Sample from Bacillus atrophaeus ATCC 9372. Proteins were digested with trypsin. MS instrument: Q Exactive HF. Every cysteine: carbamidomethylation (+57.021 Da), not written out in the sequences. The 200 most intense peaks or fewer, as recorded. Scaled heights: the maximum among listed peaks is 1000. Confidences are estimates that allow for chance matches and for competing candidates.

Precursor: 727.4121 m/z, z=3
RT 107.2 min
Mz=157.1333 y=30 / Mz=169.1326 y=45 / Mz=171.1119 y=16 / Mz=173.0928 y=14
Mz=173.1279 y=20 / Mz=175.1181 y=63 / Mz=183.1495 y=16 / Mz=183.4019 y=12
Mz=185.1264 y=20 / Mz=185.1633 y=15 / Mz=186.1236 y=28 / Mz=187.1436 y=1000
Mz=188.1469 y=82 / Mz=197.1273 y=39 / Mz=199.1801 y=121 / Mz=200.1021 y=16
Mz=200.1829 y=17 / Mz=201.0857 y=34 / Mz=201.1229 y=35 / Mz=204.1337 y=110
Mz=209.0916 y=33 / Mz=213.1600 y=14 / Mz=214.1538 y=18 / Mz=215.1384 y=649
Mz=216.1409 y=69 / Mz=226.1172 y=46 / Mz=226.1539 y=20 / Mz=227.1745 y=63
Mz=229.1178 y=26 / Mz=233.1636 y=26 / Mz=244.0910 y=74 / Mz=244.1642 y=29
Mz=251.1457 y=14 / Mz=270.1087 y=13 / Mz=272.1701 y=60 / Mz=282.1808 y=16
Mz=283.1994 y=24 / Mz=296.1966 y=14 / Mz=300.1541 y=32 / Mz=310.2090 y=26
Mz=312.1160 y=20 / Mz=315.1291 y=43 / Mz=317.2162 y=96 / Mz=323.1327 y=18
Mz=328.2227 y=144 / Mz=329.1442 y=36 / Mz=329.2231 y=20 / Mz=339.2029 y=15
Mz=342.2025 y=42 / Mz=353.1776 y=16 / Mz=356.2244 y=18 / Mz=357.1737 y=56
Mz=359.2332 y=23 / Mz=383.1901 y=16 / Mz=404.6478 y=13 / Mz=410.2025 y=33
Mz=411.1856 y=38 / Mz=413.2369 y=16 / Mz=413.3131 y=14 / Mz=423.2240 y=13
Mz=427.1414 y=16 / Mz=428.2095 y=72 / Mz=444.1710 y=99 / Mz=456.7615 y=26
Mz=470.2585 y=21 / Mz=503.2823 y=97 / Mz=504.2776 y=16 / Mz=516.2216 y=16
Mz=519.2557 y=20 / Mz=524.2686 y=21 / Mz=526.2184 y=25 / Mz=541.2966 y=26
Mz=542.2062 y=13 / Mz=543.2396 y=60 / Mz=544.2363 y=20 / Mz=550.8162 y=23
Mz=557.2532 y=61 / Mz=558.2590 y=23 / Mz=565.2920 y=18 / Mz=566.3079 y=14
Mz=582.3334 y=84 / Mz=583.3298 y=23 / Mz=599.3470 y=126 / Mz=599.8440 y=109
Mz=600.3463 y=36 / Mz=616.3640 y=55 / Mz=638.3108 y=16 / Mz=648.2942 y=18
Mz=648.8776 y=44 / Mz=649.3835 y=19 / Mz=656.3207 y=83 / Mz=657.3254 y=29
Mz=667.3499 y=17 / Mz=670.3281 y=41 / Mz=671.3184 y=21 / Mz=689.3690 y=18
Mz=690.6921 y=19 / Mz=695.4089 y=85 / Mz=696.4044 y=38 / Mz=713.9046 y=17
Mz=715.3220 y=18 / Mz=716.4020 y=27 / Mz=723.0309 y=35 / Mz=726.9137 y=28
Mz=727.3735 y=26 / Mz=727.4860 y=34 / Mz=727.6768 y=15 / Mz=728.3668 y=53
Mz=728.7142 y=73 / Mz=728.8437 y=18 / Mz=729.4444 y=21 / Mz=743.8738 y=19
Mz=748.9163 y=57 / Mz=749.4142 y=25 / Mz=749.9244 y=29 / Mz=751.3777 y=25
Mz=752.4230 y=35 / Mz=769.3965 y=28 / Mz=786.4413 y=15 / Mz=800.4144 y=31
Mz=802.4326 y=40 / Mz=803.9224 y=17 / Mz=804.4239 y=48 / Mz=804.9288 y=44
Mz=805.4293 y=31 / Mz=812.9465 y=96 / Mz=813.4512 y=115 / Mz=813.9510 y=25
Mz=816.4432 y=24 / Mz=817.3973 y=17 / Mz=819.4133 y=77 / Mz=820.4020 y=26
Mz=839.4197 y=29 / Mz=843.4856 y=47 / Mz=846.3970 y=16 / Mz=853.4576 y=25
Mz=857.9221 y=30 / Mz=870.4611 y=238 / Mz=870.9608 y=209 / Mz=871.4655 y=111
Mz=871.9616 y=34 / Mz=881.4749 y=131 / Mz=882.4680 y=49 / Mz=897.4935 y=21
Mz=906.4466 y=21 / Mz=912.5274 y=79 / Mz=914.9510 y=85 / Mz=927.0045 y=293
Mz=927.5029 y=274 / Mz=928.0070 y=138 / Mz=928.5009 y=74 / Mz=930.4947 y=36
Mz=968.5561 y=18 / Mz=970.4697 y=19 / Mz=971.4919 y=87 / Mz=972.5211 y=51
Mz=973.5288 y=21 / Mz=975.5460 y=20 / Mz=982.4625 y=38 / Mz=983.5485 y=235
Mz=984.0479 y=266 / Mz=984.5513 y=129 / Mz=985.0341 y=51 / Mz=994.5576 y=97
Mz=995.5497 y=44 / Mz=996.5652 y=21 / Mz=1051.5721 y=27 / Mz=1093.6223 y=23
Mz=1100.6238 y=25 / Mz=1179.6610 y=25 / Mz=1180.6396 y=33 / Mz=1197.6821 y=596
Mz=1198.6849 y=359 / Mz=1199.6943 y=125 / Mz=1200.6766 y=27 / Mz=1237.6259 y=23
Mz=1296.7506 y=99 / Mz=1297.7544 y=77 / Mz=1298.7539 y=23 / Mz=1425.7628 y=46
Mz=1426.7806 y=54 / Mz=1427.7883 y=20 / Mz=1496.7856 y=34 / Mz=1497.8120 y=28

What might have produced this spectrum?
TLILDQAEVPKENLLGEIGK [high]

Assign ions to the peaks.
204.1337 [y2], 317.2162 [y3], 503.2823 [y5], 616.3640 [y6], 729.4444 [y7], 843.4856 [y8], 972.5211 [y9], 1100.6238 [y10], 550.8162 [y10(2+)], 1197.6821 [y11], 599.3470 [y11(2+)], 1296.7506 [y12], 648.8776 [y12(2+)], 748.9163 [y14(2+)], 812.9465 [y15(2+)], 870.4611 [y16(2+)], 927.0045 [y17(2+)], 215.1384 [b2], 328.2227 [b3], 983.5485 [b9], 186.1236 [y2-18], 356.2244 [y7-18(2+)], 1179.6610 [y11-18], 1180.6396 [y11-17], 804.4239 [y15-17(2+)], 197.1273 [b2-18], 310.2090 [b3-18], 187.1436 [a2], 171.1119 [LG internal], 173.0928 [AE-28 internal], 199.1801 [LI-28 internal], 200.1021 [QA internal], 201.0857 [AE internal], 201.1229 [LD-28 internal], 226.1539 [PK internal], 227.1745 [LI internal], 229.1178 [LD internal], 244.0910 [DQ internal], 300.1541 [AEV internal], 315.1291 [DQA internal], 329.1442 [QAE internal], 342.2025 [ILD internal], 357.1737 [LDQ internal], 413.2369 [LLGE internal], 428.2095 [LDQA internal], 444.1710 [DQAE internal], 470.2585 [ILDQ internal], 695.4089 [PKENLL internal], 188.1469 [a2 iso1], 200.1829 [LI-28 internal iso1], 216.1409 [b2 iso1], 329.2231 [b3 iso1], 599.8440 [y11(2+) iso1], 600.3463 [y11(2+) iso2], 649.3835 [y12(2+) iso1], 749.4142 [y14(2+) iso1], 804.9288 [y15-17(2+) iso1], 805.4293 [y15-17(2+) iso2], 813.4512 [y15(2+) iso1], 813.9510 [y15(2+) iso2], 870.9608 [y16(2+) iso1], 871.4655 [y16(2+) iso2], 871.9616 [y16(2+) iso3], 927.5029 [y17(2+) iso1], 928.0070 [y17(2+) iso2], 928.5009 [y17(2+) iso3], 973.5288 [y9 iso1], 984.5513 [b9 iso1], 1198.6849 [y11 iso1], 1199.6943 [y11 iso2], 1297.7544 [y12 iso1], 1298.7539 [y12 iso2]

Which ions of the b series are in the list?
b2, b3 and b9.